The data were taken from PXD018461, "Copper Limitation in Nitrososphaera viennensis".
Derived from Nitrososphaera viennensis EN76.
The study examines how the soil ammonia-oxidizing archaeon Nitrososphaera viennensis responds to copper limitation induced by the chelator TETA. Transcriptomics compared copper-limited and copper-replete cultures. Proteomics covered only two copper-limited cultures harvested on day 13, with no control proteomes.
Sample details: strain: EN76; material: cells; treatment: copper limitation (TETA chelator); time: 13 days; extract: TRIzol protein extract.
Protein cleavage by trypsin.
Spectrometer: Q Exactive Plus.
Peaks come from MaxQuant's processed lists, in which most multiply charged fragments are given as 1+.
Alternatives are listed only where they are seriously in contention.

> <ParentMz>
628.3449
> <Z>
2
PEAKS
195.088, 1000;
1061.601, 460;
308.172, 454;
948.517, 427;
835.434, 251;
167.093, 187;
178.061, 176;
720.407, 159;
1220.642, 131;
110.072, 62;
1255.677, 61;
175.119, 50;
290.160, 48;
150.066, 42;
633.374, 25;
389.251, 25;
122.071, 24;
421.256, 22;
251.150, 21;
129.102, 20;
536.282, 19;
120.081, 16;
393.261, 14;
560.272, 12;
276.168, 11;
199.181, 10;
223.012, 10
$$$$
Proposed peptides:
1. GHLIDSMILTR (near certain, 99%)
Molecular formula: C54H94N16O16S
Precursor error: -0.2 ppm
Intensity explained: 88%
Cleavages seen: 8 of 10
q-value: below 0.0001
From protein: Ornithine cyclodeaminase (NVIE_014030, A0A060HJE4)
Protein positions: 14-24
Neutral mass: 1254.675 Da
Stretches of unproven order: G1-H2, M7-I8
Fragment annotation: immonium H 110.072; a2 167.093; y1 175.119; b2 195.088; int HL 251.150; y2 276.168; b3-H2O 290.160; b3 308.172; y3 389.251; a4 393.261; b4 421.256; b5 536.282; y5 633.374; y6 720.407; y7 835.434; y8 948.517; y9 1061.601; prec 1255.677